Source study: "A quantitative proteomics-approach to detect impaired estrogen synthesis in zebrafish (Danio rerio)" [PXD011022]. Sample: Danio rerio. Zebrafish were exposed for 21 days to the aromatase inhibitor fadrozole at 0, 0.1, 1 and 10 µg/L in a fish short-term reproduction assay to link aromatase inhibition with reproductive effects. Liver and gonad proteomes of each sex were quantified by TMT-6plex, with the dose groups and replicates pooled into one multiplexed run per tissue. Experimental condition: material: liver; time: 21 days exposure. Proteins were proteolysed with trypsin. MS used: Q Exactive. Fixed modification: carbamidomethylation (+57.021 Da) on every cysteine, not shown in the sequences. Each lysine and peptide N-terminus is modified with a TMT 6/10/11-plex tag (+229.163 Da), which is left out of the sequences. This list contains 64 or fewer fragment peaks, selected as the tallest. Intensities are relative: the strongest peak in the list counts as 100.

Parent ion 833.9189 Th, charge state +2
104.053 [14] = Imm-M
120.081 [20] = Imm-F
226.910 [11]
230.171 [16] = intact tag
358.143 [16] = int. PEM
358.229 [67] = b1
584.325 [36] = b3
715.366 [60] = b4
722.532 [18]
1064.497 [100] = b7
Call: QPEMFSDIINML 0.85
Modified residues: only the fixed ones
Bond coverage: 4 of 11
Protein: Alpha-1,4 glucan phosphorylase (pygl, Q5RKM9)
Position in protein: 867-878
Precursor neutral mass: 1665.823 Da
Termini: one end was not made by the enzyme